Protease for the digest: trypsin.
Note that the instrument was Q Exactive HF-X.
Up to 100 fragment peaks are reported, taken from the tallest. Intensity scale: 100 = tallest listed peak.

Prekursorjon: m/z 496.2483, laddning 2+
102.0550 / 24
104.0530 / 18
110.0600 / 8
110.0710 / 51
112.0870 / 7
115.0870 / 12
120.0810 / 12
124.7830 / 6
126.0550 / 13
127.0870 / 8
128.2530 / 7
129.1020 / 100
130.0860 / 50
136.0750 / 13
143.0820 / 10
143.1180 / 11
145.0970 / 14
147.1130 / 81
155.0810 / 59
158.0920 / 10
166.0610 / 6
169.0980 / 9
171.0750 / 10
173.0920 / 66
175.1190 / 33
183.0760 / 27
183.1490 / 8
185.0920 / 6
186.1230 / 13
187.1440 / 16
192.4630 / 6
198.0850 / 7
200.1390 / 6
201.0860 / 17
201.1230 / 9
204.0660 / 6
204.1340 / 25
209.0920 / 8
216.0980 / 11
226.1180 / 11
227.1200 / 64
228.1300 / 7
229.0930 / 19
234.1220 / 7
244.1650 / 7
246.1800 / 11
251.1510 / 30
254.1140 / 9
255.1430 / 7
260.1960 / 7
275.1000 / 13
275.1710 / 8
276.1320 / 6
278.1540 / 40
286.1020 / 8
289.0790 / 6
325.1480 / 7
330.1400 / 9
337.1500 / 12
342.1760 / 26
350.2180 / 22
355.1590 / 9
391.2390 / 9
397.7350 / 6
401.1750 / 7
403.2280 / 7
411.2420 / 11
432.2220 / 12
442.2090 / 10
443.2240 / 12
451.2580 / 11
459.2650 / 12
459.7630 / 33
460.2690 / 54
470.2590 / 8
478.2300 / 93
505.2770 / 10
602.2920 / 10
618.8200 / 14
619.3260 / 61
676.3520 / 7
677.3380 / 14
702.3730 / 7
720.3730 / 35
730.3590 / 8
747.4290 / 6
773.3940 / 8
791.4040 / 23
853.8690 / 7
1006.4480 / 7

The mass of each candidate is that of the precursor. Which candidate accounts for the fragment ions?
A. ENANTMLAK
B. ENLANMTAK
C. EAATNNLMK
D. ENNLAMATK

Answer: C (EAATNNLMK). Matched b and y fragment ions: 1 for A, 1 for B, 8 for C and 1 for D.

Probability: 99%
Peaks accounted for: 102.0550 a1, 104.0530 immonium M, 129.1020 y1-H2O, 130.0860 y1-NH3, 147.1130 y1, 173.0920 a2, 183.0760 b2-H2O, 201.0860 b2, 254.1140 b3-H2O, 278.1540 y2, 330.1400 int TNN, 342.1760 int NNL, 355.1590 b4-H2O, 391.2390 y3, 443.2240 int TNNL, 505.2770 y4, 602.2920 y5-NH3, 619.3260 y5, 702.3730 y6-H2O, 720.3730 y6, 773.3940 y7-H2O, 791.4040 y7